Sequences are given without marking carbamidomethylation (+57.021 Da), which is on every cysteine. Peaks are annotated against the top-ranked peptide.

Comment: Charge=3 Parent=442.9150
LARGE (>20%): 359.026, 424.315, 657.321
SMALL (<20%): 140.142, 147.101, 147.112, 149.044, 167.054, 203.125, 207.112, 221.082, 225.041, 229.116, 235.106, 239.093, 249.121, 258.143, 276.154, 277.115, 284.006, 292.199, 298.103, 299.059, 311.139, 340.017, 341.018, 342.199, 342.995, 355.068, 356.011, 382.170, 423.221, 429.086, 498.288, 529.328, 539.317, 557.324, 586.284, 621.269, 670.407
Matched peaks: 147.112 y(1) +K, 276.154 y(2) +E, 423.221 y(3) +F, 586.284 y(4) +Y, 657.321 y(5) +A, 557.324 b(5), 670.407 b(6) +I, 258.143 y(2)-H2O, 539.317 b(5)-H2O, 529.328 a(5), 342.199 int VEL
ID: SKVELIAYFEK, probability 0.99
PTMs: none | Elemental formula: C63H99N13O18 | Precursor error: +0.1 ppm | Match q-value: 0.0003 | Protein: Methyl-CpG-binding protein 2 (MECP2, P51608) | Position in protein: 134-144 | Neutral mass: 1325.723 Da | Order taken from the database: S1-L5

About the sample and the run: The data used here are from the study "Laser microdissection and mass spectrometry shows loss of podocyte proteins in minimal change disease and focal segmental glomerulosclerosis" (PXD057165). organism=Homo sapiens. Digestion: trypsin. These spectra were measured on Q Exactive.